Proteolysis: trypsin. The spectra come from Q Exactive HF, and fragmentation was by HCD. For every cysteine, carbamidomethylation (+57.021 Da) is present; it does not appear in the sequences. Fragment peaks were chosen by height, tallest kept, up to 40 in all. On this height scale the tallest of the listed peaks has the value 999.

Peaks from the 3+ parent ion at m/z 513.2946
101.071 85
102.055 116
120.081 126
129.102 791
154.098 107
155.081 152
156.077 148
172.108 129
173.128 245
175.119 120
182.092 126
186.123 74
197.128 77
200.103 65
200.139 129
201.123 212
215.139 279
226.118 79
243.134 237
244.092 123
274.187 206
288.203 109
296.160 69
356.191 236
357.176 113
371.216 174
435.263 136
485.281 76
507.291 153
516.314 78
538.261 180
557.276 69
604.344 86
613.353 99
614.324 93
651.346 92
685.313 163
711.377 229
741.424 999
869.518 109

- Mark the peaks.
  101.071 = a1, 102.055 = E immonium, 172.108 = a2, 175.119 = y1, 182.092 = b2-H2O, 200.103 = b2, 215.139 = LE-CO internal, 226.118 = PQ internal, 243.134 = LE internal, 244.092 = EN internal, 274.187 = y2, 296.160 = b3-NH3, 357.176 = LEN internal, 371.216 = y6(2+), 435.263 = y7(2+), 507.291 = p-H2O(3+), 516.314 = y4, 538.261 = b5-H2O, 604.344 = y10-H2O(2+), 613.353 = y10(2+), 651.346 = b6-H2O, 741.424 = y6, 869.518 = y7

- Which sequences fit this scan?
  QALENIKPQIEVR
Certainty: 99%
Other contenders: none

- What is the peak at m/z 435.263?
  The annotation at m/z 435.263 is y7(2+), which stands for the last 7 residues (KPQIEVR), charge 2+.

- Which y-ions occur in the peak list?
  y1, y2, y4, y6, y7 and y10.

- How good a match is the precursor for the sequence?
  The calculated m/z is 513.2947, so the error is -0.3 ppm.

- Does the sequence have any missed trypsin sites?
  No missed sites.